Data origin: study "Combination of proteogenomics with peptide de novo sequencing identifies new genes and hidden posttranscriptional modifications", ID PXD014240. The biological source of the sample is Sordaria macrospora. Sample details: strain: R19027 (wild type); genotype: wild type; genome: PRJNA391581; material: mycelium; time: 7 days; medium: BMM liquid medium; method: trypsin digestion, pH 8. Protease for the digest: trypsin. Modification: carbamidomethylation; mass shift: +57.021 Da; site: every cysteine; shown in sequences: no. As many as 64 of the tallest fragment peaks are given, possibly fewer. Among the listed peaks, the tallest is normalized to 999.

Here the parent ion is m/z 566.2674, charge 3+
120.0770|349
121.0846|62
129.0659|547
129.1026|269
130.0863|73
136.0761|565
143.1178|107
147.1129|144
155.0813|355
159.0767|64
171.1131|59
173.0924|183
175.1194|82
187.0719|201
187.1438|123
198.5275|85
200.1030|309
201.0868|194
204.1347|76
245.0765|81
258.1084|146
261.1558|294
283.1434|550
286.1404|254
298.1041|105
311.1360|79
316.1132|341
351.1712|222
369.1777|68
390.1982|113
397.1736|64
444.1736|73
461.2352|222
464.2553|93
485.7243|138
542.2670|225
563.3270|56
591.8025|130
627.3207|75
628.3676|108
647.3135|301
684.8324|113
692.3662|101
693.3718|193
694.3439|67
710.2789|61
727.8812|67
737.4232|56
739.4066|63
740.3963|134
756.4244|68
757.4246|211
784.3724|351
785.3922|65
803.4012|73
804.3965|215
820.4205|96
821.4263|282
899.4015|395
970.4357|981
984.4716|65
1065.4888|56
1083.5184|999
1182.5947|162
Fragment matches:
147.1129,y1
204.1347,y2
261.1558,y3
390.1982,y4
461.2352,y5
647.3135,y6
784.3724,y7
899.4015,y8
970.4357,y9
485.7243,y9(2+)
1083.5184,y10
542.2670,y10(2+)
1182.5947,y11
591.8025,y11(2+)
627.3207,y12(2+)
684.8324,y13(2+)
129.0659,b2
200.1030,b3
444.1736,b5
129.1026,y1-18
130.0863,y1-17
311.1360,b4-18
143.1178,int AV-28
159.0767,int DA-28
171.1131,int AV
173.0924,int AE-28
187.0719,int DA
201.0868,int AE
245.0765,int ED
258.1084,int GAE
286.1404,int DAV
298.1041,int AED-18
316.1132,int AED
Interpretation: AGAEDAVLAN[Deamidated]HWAEGGK
Confidence: high, 99%
Alternative assignments: -
Mods: deamidation on N10 | Calculated mass: 1695.7853 Da | Mass error: -2.9 ppm | Protein: C-1-tetrahydrofolate synthase, cytoplasmic (SMACR_06300, A0A8S9A023) | Location: 989-1005 | Organism: Sordaria macrospora | Measured neutral mass: 1695.780 Da